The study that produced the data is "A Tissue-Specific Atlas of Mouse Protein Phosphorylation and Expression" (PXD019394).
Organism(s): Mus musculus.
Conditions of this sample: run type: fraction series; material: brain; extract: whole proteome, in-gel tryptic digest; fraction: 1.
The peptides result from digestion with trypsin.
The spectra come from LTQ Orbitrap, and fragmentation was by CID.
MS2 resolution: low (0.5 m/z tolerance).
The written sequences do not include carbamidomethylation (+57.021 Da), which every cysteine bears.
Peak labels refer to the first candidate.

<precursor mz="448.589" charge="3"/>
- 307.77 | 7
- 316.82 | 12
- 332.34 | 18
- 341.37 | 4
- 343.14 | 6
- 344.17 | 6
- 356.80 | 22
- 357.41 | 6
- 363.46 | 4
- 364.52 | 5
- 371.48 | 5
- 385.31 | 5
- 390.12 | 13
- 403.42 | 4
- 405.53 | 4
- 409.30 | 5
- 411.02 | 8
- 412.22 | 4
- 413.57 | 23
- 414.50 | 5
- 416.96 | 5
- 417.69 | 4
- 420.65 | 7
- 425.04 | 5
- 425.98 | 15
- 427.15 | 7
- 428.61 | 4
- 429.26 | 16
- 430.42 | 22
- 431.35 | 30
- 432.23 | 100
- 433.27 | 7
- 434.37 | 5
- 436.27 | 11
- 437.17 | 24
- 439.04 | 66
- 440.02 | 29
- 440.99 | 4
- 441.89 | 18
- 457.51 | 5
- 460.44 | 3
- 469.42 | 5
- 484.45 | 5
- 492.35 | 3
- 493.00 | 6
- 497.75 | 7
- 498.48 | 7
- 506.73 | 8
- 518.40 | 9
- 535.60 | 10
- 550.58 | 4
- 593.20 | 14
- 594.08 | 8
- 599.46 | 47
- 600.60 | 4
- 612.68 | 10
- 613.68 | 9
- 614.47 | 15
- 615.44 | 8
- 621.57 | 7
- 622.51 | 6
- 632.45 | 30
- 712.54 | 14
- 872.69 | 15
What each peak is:
y3: 332.34
y4: 431.35
y5: 518.40
y6: 632.45
y6^2+: 316.82
b6: 712.54
b6^2+: 356.80
b10^2+: 535.60
y6-H2O: 614.47
b5 or b11^2+: 599.46
Hits:
1. KLEDLLNSVGQK - 0.99
Elemental formula: C58H102N16O20; Share of listed intensity explained: 26%; Bonds covered: 5 of 11; Taxon: Mus musculus